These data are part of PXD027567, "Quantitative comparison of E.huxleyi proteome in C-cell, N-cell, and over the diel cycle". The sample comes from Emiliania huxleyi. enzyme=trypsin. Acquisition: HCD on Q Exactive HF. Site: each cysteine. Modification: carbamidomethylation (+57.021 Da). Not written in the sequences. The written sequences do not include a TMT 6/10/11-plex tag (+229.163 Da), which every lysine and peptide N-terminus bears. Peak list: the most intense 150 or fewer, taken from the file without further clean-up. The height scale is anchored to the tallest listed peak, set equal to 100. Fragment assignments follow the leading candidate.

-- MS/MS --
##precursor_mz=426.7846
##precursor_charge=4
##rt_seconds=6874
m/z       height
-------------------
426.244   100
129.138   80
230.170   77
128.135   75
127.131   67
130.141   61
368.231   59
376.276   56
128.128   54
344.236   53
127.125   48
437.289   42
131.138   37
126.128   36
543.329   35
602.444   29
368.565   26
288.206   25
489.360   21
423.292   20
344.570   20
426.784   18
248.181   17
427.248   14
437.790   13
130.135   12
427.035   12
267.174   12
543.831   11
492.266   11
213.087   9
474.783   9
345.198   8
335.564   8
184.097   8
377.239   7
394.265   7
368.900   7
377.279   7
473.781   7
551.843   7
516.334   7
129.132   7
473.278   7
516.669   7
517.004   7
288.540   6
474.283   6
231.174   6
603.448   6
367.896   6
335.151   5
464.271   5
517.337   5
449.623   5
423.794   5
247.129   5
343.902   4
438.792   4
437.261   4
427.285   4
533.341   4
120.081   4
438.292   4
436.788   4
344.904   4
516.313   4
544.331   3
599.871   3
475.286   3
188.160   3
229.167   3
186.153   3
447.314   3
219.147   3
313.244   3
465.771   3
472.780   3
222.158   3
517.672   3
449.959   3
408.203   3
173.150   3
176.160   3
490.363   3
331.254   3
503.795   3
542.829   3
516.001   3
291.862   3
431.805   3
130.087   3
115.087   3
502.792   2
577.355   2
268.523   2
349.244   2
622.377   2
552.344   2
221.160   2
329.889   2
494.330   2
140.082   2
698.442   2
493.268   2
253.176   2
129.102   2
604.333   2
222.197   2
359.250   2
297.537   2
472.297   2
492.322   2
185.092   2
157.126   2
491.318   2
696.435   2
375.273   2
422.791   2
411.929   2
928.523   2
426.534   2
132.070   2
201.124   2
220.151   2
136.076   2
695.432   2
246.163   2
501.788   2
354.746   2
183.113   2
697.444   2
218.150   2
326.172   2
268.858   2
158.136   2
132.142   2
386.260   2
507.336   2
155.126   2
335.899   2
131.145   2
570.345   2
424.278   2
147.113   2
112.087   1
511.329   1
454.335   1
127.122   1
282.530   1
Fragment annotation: 376.276 y1+ | 489.360 y2+ | 602.444 y3+ | 377.239 b1+ | 533.341 b2+ | 267.174 b2++ | 297.537 b3+++ | 494.330 b4++ | 329.889 b4+++ | 551.843 b5++ | 368.231 b5+++ | 359.250 y1-NH3+ | 516.313 b2-NH3+ | 437.289 b3-NH3++ | 543.329 b5-NH3++ | 599.871 b6-NH3++ | 349.244 a1+ | 426.784 p++++ | 185.092 int PD-CO | 213.087 int PD | 326.172 int PDL | 570.345 int KPD | 112.087 immonium R-NH3 | 120.081 immonium F | 230.170 whole tag | 126.128 reporter | 127.122 reporter | 127.125 reporter | 127.131 reporter | 128.128 reporter | 128.135 reporter | 129.132 reporter | 129.138 reporter | 130.135 reporter | 130.141 reporter | 131.138 reporter | 131.145 reporter | 132.142 reporter 13C | 231.174 whole tag 13C | 368.565 b5+++ 13C | 368.900 b5+++ 13C2 | 377.279 y1+ 13C | 427.035 p++++ 13C | 427.285 p++++ 13C2 | 437.790 b3-NH3++ 13C | 438.292 b3-NH3++ 13C2 | 490.363 y2+ 13C | 543.831 b5-NH3++ 13C | 544.331 b5-NH3++ 13C2 | 552.344 b5++ 13C | 603.448 y3+ 13C
Putative peptide: FRKPDLLK
P(correct): 99%
Molecular formula: C72[13C]12H141N16[15N]3O17
Mass error: +1.6 ppm
Intensity explained: 64%
Backbone bonds with an ion: 7 of 7
Neutral mass: 1703.109 Da
Residues the ladder does not order: none